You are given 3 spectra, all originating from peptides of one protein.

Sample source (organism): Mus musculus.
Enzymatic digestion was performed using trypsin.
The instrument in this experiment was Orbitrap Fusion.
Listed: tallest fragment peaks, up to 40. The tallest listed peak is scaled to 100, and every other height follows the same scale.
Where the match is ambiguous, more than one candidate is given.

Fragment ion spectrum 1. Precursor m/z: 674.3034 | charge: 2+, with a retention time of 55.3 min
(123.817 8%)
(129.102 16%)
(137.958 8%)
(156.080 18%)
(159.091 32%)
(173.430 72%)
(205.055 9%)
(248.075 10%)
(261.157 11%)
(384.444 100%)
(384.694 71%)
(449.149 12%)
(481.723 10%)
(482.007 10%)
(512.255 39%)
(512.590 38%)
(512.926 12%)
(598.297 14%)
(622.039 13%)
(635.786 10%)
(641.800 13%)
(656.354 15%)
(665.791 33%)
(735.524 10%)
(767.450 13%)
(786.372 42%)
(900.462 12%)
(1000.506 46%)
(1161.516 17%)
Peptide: WC[+58.0055]TISTHEANK - 99%
Fragment annotation: y1-H2O = 129.102, immonium W = 159.091, y2 = 261.157, b3 = 449.149, y5 = 598.297, precursor-NH3^2 = 665.791, y7 = 786.372, y9 = 1000.506, y10 = 1161.516

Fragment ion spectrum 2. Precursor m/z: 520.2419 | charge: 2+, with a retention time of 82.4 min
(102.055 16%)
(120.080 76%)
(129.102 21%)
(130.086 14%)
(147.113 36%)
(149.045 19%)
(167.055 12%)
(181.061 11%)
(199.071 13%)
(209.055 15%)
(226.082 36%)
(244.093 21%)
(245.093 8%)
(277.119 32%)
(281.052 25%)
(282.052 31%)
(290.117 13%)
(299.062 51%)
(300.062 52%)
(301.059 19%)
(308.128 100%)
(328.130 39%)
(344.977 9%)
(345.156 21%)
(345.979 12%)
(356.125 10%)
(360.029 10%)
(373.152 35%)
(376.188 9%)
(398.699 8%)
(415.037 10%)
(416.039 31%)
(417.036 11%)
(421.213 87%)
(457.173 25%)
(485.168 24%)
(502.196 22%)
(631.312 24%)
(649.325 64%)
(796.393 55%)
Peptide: ENFEVLC[+58.0055]K - 98%
Fragment annotation: a1 = 102.055, immonium F = 120.080, y1-H2O = 129.102, y1-NH3 = 130.086, y1 = 147.113, b2-H2O = 226.082, b2 = 244.093, FE internal = 277.119, y2-H2O = 290.117, y2 = 308.128, b3-H2O = 373.152, FEV internal = 376.188, y6^2 = 398.699, y3 = 421.213, b4-H2O = 502.196, y5-H2O = 631.312, y5 = 649.325, y6 = 796.393

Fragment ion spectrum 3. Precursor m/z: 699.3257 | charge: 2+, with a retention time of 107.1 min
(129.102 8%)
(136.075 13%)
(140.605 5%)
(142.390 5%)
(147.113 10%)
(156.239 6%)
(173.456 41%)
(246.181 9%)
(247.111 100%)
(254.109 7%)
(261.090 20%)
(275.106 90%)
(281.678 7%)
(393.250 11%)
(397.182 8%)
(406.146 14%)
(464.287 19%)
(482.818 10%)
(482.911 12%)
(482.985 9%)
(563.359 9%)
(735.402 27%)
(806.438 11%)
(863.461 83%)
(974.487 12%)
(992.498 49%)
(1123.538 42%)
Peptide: C[+58.0055]LMEGAGDVAFVK - 99%
Fragment annotation: y1-H2O = 129.102, y1 = 147.113, y2 = 246.181, a2 = 247.111, ME internal = 261.090, b2 = 275.106, y3 = 393.250, b3 = 406.146, y4 = 464.287, y5 = 563.359, y7 = 735.402, y8 = 806.438, y9 = 863.461, y10-H2O = 974.487, y10 = 992.498, y11 = 1123.538

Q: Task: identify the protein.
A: Serotransferrin (TF, Q29443, Bos taurus).

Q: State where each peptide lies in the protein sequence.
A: WCTISTHEANK (27-37), CLMEGAGDVAFVK (217-229), ENFEVLCK (583-590).

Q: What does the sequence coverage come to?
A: 32 of the 704 residues, or 5%.